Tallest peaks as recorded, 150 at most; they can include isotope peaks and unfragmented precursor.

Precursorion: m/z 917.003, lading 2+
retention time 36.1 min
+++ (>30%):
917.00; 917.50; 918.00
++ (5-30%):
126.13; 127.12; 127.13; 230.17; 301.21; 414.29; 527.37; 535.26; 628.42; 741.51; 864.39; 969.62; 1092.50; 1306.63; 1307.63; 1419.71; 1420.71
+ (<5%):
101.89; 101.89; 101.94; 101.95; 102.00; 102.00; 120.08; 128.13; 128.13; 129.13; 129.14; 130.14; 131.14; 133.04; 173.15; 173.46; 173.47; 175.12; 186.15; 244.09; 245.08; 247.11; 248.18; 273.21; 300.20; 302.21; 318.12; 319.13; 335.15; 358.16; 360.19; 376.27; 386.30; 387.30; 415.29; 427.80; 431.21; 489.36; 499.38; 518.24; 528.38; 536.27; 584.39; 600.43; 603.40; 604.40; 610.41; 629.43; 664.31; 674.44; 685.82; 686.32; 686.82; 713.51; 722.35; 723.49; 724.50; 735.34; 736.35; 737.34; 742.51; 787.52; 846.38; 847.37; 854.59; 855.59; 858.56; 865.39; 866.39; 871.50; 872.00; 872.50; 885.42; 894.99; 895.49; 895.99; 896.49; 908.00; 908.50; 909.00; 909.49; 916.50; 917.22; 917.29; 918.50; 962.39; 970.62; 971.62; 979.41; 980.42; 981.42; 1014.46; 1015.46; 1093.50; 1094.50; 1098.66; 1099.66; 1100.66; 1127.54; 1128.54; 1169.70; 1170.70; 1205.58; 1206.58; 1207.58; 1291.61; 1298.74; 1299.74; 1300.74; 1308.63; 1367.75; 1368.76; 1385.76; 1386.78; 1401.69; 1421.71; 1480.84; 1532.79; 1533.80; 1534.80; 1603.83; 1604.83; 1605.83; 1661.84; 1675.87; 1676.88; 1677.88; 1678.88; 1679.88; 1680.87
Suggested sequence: [TMT6plex]-AILTILDEAESLC[Carbamidomethyl]R
Estimated probability: 0.99
Modified residues: a TMT 6/10/11-plex tag on the N-terminus and carbamidomethylation on C13
Elemental formula: C76[13C]4H138N19[15N]O26S
Intensity explained: 88%
Taxon: Chaetomium thermophilum
Identified fragments:
- reporter ion, 126.13
- reporter ion, 127.12
- reporter ion, 127.13
- reporter ion, 128.13
- reporter ion, 128.13
- reporter ion, 129.13
- reporter ion, 129.14
- reporter ion, 130.14
- reporter ion, 131.14
- imm C(cam), 133.04
- y1, 175.12
- intact tag, 230.17
- internal DE, 245.08
- a1, 273.21
- b1, 301.21
- b1 M+1, 302.21
- y2-NH3, 318.12
- y2-NH3 M+1, 319.13
- y2, 335.15
- internal LDE, 358.16
- a2, 386.30
- a2 M+1, 387.30
- b2, 414.29
- b2 M+1, 415.29
- y3-NH3, 431.21
- a3, 499.38
- y4-NH3, 518.24
- b3, 527.37
- b3 M+1, 528.38
- y4, 535.26
- y4 M+1, 536.27
- a4, 600.43
- b4-H2O, 610.41
- b4, 628.42
- b4 M+1, 629.43
- y5, 664.31
- a5, 713.51
- b5-H2O, 723.49
- b5-H2O M+1, 724.50
- y6, 735.34
- y6 M+1, 736.35
- b5, 741.51
- b5 M+1, 742.51
- y7-H2O, 846.38
- b6, 854.59
- b6 M+1, 855.59
- y7, 864.39
- y7 M+1, 865.39
- y7 M+2, 866.39
- prec-H2O^2, 908.00
- prec-H2O^2 M+1, 908.50
- prec-H2O^2 M+2, 909.00
- prec-H2O^2 M+3, 909.49
- prec^2, 917.00
- prec^2 M+1, 917.50
- prec^2 M+2, 918.00
- prec^2 M+3, 918.50
- y8-NH3, 962.39
- b7, 969.62
- b7 M+1, 970.62
- b7 M+2, 971.62
- y8, 979.41
- y8 M+1, 980.42
- y8 M+2, 981.42
- y9, 1092.50
- y9 M+1, 1093.50
- y9 M+2, 1094.50
- b8, 1098.66
- b8 M+1, 1099.66
- b8 M+2, 1100.66
- b9, 1169.70
- b9 M+1, 1170.70
- y10, 1205.58
- y10 M+1, 1206.58
- y10 M+2, 1207.58
- b10, 1298.74
- b10 M+1, 1299.74
- b10 M+2, 1300.74
- y11, 1306.63
- y11 M+1, 1307.63
- y11 M+2, 1308.63
- b11-H2O, 1367.75
- b11-H2O M+1, 1368.76
- b11, 1385.76
- b11 M+1, 1386.78
- y12-H2O, 1401.69
- y12, 1419.71
- y12 M+1, 1420.71
- y12 M+2, 1421.71
- b12-H2O, 1480.84
- y13, 1532.79
- y13 M+1, 1533.80
- y13 M+2, 1534.80

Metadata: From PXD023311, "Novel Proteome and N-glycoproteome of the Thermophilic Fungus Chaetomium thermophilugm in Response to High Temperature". The origin of the sample is Thermochaetoides thermophila. Experimental condition: strain: CGMCC 3.17990; material: mycelium; medium: CCM medium; time: 3 days growth; temperature: 30, 50 and 55 °C mixed in one TMT set; fraction: 3. The digesting enzyme was trypsin. The spectra come from Q Exactive Plus, and fragmentation was by HCD.